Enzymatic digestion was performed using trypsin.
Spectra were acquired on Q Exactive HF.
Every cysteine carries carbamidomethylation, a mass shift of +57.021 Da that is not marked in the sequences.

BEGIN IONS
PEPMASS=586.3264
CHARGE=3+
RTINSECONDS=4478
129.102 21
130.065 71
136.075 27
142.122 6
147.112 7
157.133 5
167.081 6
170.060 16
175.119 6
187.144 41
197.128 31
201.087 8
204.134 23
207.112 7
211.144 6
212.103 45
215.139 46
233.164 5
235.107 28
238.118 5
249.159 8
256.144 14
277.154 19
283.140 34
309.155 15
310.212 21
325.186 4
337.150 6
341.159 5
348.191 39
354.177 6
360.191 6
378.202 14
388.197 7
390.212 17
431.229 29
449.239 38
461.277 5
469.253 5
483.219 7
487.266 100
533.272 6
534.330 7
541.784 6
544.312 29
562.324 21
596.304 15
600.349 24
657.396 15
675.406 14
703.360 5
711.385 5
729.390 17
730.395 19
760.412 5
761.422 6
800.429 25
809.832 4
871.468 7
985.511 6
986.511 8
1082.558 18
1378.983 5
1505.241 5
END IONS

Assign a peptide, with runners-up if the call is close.
ITIYAIPNAAELPWGK
Confidence: almost certain, 99%

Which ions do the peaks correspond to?
y1-H2O 129.10 | immonium Y 136.08 | y1 147.11 | a2 187.14 | b2-H2O 197.13 | int AE 201.09 | y2 204.13 | int YA-CO 207.11 | int IP 211.14 | int PN 212.10 | b2 215.14 | int YA 235.11 | int IY-CO 249.16 | int IY 277.15 | int PNA 283.14 | b3-H2O 310.21 | int IPN 325.19 | int PWG 341.16 | int IYA 348.19 | int PNAA 354.18 | int TIY-H2O 360.19 | int TIY 378.20 | y3 390.21 | int TIYA 449.24 | int IYAI 461.28 | y4-H2O 469.25 | int PNAAE 483.22 | y4 487.27 | y10-NH3++ 533.27 | a5 534.33 | y10++ 541.78 | b5-H2O 544.31 | b5 562.32 | int PNAAEL 596.30 | y5 600.35 | b6-H2O 657.40 | b6 675.41 | y6-H2O 711.39 | y6 729.39 | y7 800.43 | y8 871.47 | y9 985.51 | y9 isotope 986.51 | y10 1082.56

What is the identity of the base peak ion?
m/z 487.266 corresponds to y4, i.e. the last 4 residues (PWGK), charge 1+.

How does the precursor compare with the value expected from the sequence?
The computed m/z is 586.3259; the error is therefore +0.8 ppm.

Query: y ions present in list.
y1, y2, y3, y4, y5, y6, y7, y8, y9 and y10.